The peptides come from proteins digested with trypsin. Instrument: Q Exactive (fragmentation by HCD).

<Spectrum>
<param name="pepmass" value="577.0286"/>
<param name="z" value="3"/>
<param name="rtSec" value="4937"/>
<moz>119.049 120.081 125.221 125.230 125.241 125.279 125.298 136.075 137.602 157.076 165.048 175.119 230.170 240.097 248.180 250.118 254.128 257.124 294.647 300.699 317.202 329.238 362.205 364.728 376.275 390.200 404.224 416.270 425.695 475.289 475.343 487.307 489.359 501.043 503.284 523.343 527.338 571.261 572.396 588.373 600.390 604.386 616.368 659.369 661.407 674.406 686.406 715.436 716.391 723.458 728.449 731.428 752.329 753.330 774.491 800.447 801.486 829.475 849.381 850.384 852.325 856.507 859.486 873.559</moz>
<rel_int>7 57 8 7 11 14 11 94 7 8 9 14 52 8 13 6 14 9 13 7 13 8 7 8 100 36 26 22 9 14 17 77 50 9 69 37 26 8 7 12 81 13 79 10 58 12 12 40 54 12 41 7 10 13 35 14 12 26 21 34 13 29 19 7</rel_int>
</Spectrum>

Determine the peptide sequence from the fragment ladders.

A neutral mass of 1728.064 Da follows from the precursor at m/z 577.0286 with charge 3+.

Start at 19.018 (water plus a proton) and follow the y series from the C-terminus:
y1 376.275: +357.257 = K(+229.16)
y2 489.359: +113.084 = L/I
y3 604.386: +115.027 = D
y4 661.407: +57.021 = G
y5 774.491: +113.084 = L/I
y6 873.559: +99.068 = V
From the end of the y ladder to the whole peptide (MH+): 855.51 = a stretch that the mass alone does not identify

b ions, from the N-terminus, starting at a proton (1.007):
b1 329.238: +328.231 = V with the terminal +229.16
b2 416.270: +87.032 = S
b3 487.307: +71.037 = A
b4 600.390: +113.083 = L/I
b5 728.449: +128.059 = Q
b6 856.507: +128.058 = Q

This spectrum was matched to [+229.1629]-VSAIQQVLGDLK[+229.1629], which has a computed mass of 1728.055 Da. The steps do not tell L from I, so the letters chosen there are not shown by the ladders.

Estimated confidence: very strong, 99%
Identified fragments: whole tag at 230.17 | b1+ at 329.24 | y1+ at 376.28 | b2+ at 416.27 | b3+ at 487.31 | y2+ at 489.36 | a4+ at 572.40 | b4+ at 600.39 | y3+ at 604.39 | y4+ at 661.41 | b5+ at 728.45 | y5+ at 774.49 | b6+ at 856.51 | y6+ at 873.56
Probable second peptide in the scan: [+229.1629]-SVWGGLVNYFK[+229.1629], charge 3, m/z 576.67; its peaks: y2+ at 523.34 | b4+ at 659.37 | y3+ at 686.41 | b5+ at 716.39 | y4+ at 800.45 | b6+ at 829.48